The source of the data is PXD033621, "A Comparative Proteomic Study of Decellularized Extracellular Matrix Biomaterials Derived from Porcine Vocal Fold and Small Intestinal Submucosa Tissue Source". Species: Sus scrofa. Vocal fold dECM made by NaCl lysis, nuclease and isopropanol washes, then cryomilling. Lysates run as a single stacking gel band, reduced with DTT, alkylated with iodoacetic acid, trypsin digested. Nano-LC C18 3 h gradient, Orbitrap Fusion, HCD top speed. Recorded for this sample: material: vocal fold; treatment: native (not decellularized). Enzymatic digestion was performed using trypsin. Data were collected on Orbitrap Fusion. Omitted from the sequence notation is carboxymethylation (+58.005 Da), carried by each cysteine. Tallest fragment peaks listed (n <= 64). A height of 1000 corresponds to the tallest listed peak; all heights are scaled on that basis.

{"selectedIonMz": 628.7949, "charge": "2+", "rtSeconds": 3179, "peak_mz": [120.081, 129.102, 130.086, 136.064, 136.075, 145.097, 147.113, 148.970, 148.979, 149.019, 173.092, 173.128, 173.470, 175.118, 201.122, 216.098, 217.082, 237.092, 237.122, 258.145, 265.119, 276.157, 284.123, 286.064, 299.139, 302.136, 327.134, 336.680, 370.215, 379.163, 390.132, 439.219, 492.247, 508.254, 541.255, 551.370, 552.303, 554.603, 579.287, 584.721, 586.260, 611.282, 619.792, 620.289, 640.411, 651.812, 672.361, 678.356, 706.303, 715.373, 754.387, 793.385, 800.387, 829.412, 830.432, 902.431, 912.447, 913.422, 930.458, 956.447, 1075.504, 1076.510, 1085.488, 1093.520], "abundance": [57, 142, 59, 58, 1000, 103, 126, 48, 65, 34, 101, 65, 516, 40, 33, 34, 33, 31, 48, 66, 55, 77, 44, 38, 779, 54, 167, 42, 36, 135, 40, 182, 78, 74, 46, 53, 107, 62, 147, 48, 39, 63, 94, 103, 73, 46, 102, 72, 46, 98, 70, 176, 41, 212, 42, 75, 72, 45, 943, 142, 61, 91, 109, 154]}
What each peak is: 147.113 -> y1; 276.157 -> y2; 439.219 -> y3; 552.303 -> y4; 715.373 -> y5; 829.412 -> y6; 930.458 -> y7; 1093.520 -> y8; 327.134 -> b2; 129.102 -> y1-H2O; 130.086 -> y1-NH3; 258.145 -> y2-H2O; 912.447 -> y7-H2O; 1075.504 -> y8-H2O; 299.139 -> a2; 619.792 -> prec-H2O^2+; 620.289 -> prec-NH3^2+; 216.098 -> int. TN; 237.122 -> int. YT-CO; 265.119 -> int. YT; 379.163 -> int. YTN; 492.247 -> int. TNYL; 136.075 -> immonium Y
Assignment: YYTNYLYEK
Match confidence: 99%
Modified residues: none; Formula: C61H81N11O18; Theoretical neutral mass: 1255.5761 Da; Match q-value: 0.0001; Source protein: GTPase, IMAP family member 4 (GIMAP4, A0A8D0I2N2); Residues: 219-227; Residues the ladder does not order: none
Likely interfering peptide: TAEYDVAFGER (2+), giving 173.092 -> b2; 175.118 -> y1; 302.136 -> b3; 508.254 -> y4; 579.287 -> y5; 678.356 -> y6; 793.385 -> y7; 956.447 -> y8; 1085.488 -> y9